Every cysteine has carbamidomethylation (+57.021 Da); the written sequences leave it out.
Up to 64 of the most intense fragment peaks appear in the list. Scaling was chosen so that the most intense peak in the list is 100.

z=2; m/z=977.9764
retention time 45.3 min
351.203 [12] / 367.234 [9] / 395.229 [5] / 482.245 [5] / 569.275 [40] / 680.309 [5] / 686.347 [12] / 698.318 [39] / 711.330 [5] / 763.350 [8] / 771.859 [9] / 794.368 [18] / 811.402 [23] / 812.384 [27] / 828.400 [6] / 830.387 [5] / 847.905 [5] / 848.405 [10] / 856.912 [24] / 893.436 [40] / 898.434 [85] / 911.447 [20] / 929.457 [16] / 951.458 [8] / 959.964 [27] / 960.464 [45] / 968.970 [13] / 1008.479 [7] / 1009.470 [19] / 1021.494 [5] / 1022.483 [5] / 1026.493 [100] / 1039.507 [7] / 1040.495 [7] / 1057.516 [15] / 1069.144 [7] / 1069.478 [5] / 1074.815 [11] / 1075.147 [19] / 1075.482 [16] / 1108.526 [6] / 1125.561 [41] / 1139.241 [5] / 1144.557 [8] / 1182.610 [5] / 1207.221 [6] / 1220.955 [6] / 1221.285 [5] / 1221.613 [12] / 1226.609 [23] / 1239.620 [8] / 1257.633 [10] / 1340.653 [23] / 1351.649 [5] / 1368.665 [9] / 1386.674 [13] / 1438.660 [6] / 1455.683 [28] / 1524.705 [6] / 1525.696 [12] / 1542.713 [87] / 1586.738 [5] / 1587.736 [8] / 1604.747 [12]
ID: ELGISDNTVQSLESMGFK - secure, 99%
Modified residues: none
Molecular formula: C83H135N21O31S
Calculated mass: 1953.9354 Da
Explained intensity: 77%
Backbone bonds with an ion: 14 of 17
Source protein: DEAD-box ATP-dependent RNA helicase CshA (cshA, Q99SH6)
Location: 6-23
What each peak is: 351.203 y3, 395.229 b4-H2O, 482.245 y4, 569.275 y5, 680.309 y6-H2O, 698.318 y6, 711.330 b7-H2O, 763.350 y14-NH3++, 771.859 y14++, 794.368 y7-NH3, 811.402 y7, 812.384 b8-H2O, 828.400 y15++, 830.387 b8, 847.905 y16-H2O++, 848.405 y16-NH3++, 856.912 y16++, 898.434 y8, 911.447 b9-H2O, 929.457 b9, 968.970 precursor-H2O++, 1008.479 y9-H2O, 1009.470 y9-NH3, 1026.493 y9, 1039.507 b10-H2O, 1040.495 b10-NH3, 1057.516 b10, 1108.526 y10-NH3, 1125.561 y10, 1144.557 b11, 1226.609 y11, 1239.620 b12-H2O, 1257.633 b12, 1340.653 y12, 1368.665 b13-H2O, 1386.674 b13, 1438.660 y13-NH3, 1455.683 y13, 1524.705 y14-H2O, 1525.696 y14-NH3, 1542.713 y14, 1586.738 b15-H2O, 1587.736 b15-H2O isotope, 1604.747 b15

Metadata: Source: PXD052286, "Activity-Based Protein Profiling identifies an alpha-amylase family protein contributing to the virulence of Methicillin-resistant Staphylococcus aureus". The origin of the sample is Staphylococcus aureus. The sample: strain: USA300 JE2; material: cells; medium: tryptic soy agar with 100 mM MgCl2; time: 24 h growth; extract: streptavidin enrichment of probe-labelled proteins. Cleaved with trypsin. Fragmentation by CID; spectra measured on LTQ Orbitrap.